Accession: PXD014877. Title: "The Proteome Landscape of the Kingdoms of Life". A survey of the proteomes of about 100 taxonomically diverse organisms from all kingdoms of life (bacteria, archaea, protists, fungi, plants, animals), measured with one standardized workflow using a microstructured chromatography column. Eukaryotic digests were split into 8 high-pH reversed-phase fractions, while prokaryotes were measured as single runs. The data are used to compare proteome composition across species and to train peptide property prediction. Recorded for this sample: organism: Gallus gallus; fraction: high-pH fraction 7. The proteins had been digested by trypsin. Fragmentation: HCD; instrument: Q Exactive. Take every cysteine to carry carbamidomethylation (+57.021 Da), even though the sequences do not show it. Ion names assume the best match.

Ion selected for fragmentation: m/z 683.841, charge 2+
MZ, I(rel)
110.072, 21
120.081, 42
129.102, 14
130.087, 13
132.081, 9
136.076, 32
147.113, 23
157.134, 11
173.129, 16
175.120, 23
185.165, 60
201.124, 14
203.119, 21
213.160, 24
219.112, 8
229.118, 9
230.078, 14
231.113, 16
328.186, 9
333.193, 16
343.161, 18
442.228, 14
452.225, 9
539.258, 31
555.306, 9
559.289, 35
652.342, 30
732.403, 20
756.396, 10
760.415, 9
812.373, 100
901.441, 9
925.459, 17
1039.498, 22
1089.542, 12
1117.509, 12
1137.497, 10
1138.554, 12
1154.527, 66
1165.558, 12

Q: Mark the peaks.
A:
imm Y 136.076
internal-LS-28 173.129
y1 175.120
a2 185.165
internal-LS 201.124
b2 213.160
internal-LD 229.118
internal-DN 230.078
b3 328.186
internal-LDN 343.161
b4 442.228
y3 452.225
y4 539.258
y5 652.342
y6 812.373
y7 925.459
y8 1039.498
y9-17 1137.497
y9 1154.527

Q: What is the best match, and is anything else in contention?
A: VLDNICLSYNR - near certain, 99%

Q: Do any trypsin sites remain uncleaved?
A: No missed sites.

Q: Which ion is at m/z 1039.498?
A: The peak at m/z 1039.498 is the ion y8, which here means the last 8 residues (NICLSYNR), charge 1+.

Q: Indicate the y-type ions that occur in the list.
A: y1, y3, y4, y5, y6, y7, y8 and y9.

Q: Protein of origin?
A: Tetratricopeptide repeat and ankyrin repeat containing 1 (TRANK1, A0A8V0YQJ5, Gallus gallus), residues 981 to 991.